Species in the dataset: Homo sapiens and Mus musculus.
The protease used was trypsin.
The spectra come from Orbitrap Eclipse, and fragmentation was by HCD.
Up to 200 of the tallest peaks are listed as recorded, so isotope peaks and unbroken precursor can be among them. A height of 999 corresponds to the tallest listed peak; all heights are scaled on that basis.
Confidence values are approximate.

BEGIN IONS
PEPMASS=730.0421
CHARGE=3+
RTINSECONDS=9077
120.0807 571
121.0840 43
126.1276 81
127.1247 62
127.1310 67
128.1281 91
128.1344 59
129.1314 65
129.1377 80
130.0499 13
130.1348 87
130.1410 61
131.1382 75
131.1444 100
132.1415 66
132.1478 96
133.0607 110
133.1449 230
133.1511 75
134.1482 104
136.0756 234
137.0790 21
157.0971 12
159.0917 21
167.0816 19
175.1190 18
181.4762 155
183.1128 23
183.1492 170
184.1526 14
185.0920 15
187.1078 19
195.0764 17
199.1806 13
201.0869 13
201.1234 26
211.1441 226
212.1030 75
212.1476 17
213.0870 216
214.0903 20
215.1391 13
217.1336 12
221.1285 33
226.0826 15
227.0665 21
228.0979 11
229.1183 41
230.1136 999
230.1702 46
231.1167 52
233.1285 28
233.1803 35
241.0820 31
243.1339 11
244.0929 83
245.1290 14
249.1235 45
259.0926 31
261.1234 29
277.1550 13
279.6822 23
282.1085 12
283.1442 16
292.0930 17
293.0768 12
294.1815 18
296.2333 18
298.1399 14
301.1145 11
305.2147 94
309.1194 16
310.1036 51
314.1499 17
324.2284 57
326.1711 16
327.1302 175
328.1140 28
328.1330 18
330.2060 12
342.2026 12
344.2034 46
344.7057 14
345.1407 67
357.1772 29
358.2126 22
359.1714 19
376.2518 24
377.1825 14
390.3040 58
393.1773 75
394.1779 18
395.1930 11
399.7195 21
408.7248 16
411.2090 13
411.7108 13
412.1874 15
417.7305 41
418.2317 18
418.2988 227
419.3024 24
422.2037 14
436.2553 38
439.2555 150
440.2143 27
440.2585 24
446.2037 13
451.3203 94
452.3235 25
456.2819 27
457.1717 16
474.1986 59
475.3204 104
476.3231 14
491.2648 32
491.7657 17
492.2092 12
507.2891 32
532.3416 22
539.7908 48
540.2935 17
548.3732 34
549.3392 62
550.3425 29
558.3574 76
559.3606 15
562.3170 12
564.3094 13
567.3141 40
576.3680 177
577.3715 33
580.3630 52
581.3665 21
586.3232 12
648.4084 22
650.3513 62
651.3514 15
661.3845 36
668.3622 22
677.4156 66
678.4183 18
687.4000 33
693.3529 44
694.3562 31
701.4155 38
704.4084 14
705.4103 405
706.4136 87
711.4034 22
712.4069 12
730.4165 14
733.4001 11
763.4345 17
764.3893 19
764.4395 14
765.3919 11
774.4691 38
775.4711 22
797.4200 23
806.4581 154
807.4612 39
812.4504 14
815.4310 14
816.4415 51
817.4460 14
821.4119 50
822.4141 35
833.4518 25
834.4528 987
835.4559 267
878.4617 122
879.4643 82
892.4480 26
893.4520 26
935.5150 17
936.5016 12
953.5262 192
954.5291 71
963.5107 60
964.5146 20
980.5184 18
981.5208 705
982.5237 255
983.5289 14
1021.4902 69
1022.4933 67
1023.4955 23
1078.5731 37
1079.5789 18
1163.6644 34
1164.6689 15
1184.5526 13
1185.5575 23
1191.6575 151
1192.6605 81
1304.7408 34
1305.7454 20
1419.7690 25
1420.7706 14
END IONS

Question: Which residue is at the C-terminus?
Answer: Asparagine, written N.

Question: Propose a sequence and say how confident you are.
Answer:
1) (+304.21)-LGTEEFPLIDQTFYPN (prob. 0.99)

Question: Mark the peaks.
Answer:
ion	m/z
y2	230.1136
y3	393.1773
b1	418.2988
b2	475.3204
b3	576.3680
b4	705.4103
b5	834.4528
b6	981.5208
b7	1078.5731
b8	1191.6575
b9	1304.7408
b10	1419.7690
y2-H2O	212.1030
y2-NH3	213.0870
b3-H2O	558.3574
b4-H2O	687.4000
b5-H2O	816.4415
b6-H2O	963.5107
a1	390.3040
a3	548.3732
a4	677.4156
a5	806.4581
a6	953.5262
a8	1163.6644
internal PL-CO	183.1492
internal ID-CO	201.1234
internal PL	211.1441
internal FP-CO	217.1336
internal TF-CO	221.1285
internal ID	229.1183
internal YP-CO	233.1285
internal EE-H2O	241.0820
internal DQ	244.0929
internal FP	245.1290
internal TF	249.1235
internal EE	259.0926
internal YP	261.1234
internal PLI	324.2284
internal DQT-H2O	327.1302
internal LID	342.2026
internal DQT	345.1407
internal IDQ	357.1772
internal FPL	358.2126
internal QTF-H2O	359.1714
internal QTF	377.1825
internal TFY-H2O	394.1779
internal TFY	412.1874
internal PLID	439.2555
internal DQTF	492.2092
internal PLIDQ	567.3141
internal PLIDQT	668.3622
imm(F)	120.0807
imm(Y)	136.0756
tag ion	305.2147
reporter	126.1276
reporter	127.1247
reporter	127.1310
reporter	128.1281
reporter	128.1344
reporter	129.1314
reporter	129.1377
reporter	130.1348
reporter	130.1410
reporter	131.1382
reporter	131.1444
reporter	132.1415
reporter	132.1478
reporter	133.1449
reporter	133.1511
reporter	134.1482
imm(F) isotope	121.0840
imm(Y) isotope	137.0790
internal PL-CO isotope	184.1526
internal PL isotope	212.1476
y2-NH3 isotope	214.0903
y2 isotope	231.1167
internal DQT-H2O isotope	328.1330
b1 isotope	419.3024
internal PLID isotope	440.2585
b2 isotope	476.3231
b3-H2O isotope	559.3606
b3 isotope	577.3715
a4 isotope	678.4183
b4 isotope	706.4136
a5 isotope	807.4612
b5-H2O isotope	817.4460
b5 isotope	835.4559
a6 isotope	954.5291
b6-H2O isotope	964.5146
b6 isotope	982.5237
b6 2nd isotope	983.5289
b7 isotope	1079.5789
a8 isotope	1164.6689
b8 isotope	1192.6605
b9 isotope	1305.7454
b10 isotope	1420.7706

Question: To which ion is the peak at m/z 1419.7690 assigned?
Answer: mz=1419.7690; ion=b10; description=the first 10 residues (LGTEEFPLID), charge 1+

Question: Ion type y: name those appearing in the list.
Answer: y2 and y3.